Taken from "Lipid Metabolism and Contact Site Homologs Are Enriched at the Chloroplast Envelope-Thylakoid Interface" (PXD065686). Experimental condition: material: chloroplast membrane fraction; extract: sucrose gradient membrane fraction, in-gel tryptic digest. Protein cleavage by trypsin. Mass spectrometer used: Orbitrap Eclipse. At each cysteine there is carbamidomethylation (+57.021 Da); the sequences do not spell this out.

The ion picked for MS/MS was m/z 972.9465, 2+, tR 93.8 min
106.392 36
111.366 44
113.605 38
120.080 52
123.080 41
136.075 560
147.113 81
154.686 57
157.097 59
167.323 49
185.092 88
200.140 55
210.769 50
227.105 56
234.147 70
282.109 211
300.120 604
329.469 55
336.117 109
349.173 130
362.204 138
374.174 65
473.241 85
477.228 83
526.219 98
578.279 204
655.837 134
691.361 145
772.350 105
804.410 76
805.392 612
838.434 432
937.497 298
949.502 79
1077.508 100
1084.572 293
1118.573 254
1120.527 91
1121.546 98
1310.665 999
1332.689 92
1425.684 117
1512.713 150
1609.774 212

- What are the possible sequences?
  DGYPSDPEFVFLTDGASK, 0.99

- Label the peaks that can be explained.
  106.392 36 unknown
111.366 44 unknown
113.605 38 unknown
120.080 52 imm. F
123.080 41 unknown
136.075 560 imm. Y
147.113 81 y1
154.686 57 unknown
157.097 59 int. PS-CO
167.323 49 unknown
185.092 88 int. PS
200.140 55 unknown
210.769 50 unknown
227.105 56 int. PE
234.147 70 y2
282.109 211 int. PSD-H2O
300.120 604 int. PSD
329.469 55 unknown
336.117 109 b3
349.173 130 unknown
362.204 138 y4
374.174 65 int. PEF
473.241 85 int. PEFV
477.228 83 y5
526.219 98 unknown
578.279 204 y6
655.837 134 y12++
691.361 145 y7
772.350 105 unknown
804.410 76 unknown
805.392 612 y15++
838.434 432 y8
937.497 298 y9
949.502 79 unknown
1077.508 100 unknown
1084.572 293 y10
1118.573 254 unknown
1120.527 91 unknown
1121.546 98 unknown
1310.665 999 y12
1332.689 92 unknown
1425.684 117 y13
1512.713 150 y14
1609.774 212 y15

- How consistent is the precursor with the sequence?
  The calculated m/z is 972.9467, so the error is -0.2 ppm.

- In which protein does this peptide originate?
  Glutamate--glyoxylate aminotransferase 1 (KIW84_023070, A0A9D5BBN9, Pisum sativum), residues 124 to 141.

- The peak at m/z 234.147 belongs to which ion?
  Peak m/z 234.147 -> y2: the last 2 residues (SK), charge 1+.